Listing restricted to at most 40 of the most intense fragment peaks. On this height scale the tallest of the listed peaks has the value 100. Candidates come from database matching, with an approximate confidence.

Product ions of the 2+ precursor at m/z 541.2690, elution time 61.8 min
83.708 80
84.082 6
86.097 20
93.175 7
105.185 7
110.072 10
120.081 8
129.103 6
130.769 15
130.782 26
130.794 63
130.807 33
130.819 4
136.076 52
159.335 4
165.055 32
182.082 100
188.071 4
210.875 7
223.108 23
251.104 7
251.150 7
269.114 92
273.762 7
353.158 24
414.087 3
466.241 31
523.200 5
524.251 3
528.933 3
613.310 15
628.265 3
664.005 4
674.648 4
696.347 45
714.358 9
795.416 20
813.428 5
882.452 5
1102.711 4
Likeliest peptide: SQHIFTVSY
Match confidence: confident, 99%
Other contenders: n/a
Calculated monoisotopic mass: 1080.5240 Da
Cleavages seen: 6 of 8
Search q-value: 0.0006
From protein: Receptor-type tyrosine-protein phosphatase zeta (PTPRZ1, P23471)
Residues: 936-944
Observed mass: 1080.523 Da
Residues the ladder does not order: S1-H3
Fragment assignments: Imm-L/I = 86.10, Imm-H = 110.07, Imm-F = 120.08, Imm-Y = 136.08, y1 = 182.08, y2-H2O = 251.10, int(HI) = 251.15, y2 = 269.11, b3 = 353.16, b4 = 466.24, b5 = 613.31, b6-H2O = 696.35, b6 = 714.36, b7-H2O = 795.42, b7 = 813.43, b8-H2O = 882.45

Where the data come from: Derived from Homo sapiens. The study profiles MHC class I-presented peptides of human induced pluripotent stem cells to find pluripotency-associated peptides that could serve as shared tumor-specific antigens. Three iPSC lines were analysed either untreated or after interferon gamma treatment to raise MHC-I levels, each in two technical injections. Recorded for this sample: strain: Fibro-iPSC; material: cells; treatment: interferon gamma; dose: 40 ng/mL; time: 72 hours; extract: MHC class I immunoprecipitation (W6/32). Which protease was used? None; the peptides were measured undigested. MS/MS acquired on Q Exactive HF.